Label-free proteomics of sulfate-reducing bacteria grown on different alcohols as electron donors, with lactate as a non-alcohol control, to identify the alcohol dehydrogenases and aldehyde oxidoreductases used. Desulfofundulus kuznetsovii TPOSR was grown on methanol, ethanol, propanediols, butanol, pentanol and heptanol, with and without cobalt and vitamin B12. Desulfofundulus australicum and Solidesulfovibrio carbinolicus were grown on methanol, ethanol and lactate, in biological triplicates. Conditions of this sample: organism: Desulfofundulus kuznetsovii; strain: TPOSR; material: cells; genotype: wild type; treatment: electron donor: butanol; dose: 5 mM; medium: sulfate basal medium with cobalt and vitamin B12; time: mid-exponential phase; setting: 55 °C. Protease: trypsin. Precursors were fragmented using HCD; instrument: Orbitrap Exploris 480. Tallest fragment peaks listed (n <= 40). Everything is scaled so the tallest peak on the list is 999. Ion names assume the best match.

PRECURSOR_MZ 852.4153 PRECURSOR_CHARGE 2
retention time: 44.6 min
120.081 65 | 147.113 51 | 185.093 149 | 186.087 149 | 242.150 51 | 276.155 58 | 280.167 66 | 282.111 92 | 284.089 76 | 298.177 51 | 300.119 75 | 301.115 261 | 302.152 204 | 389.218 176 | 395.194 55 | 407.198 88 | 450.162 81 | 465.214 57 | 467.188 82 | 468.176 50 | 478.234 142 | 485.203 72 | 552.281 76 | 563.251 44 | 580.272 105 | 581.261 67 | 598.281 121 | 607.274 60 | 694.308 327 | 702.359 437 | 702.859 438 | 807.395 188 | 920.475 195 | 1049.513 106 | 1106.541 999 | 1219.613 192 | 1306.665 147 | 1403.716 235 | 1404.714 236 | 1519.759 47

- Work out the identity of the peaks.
  147.113 is y1, 276.155 is y2, 407.198 is y3, 478.234 is y4, 607.274 is y5, 694.308 is y6, 807.395 is y7, 920.475 is y8, 1049.513 is y9, 1106.541 is y10, 1219.613 is y11, 1306.665 is y12, 1403.716 is y13, 702.359 is y13++, 186.087 is b2, 301.115 is b3, 485.203 is b5, 598.281 is b6, 284.089 is b3-NH3, 467.188 is b5-H2O, 468.176 is b5-NH3, 580.272 is b6-H2O, 581.261 is b6-NH3, 185.093 is internal PS, 280.167 is internal PSI-H2O, 282.111 is internal DPS-H2O, 298.177 is internal PSI, 300.119 is internal DPS, 702.859 is y13++ isotope, 1404.714 is y13 isotope

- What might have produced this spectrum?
  ANDPSIGELISEAMEK - 0.99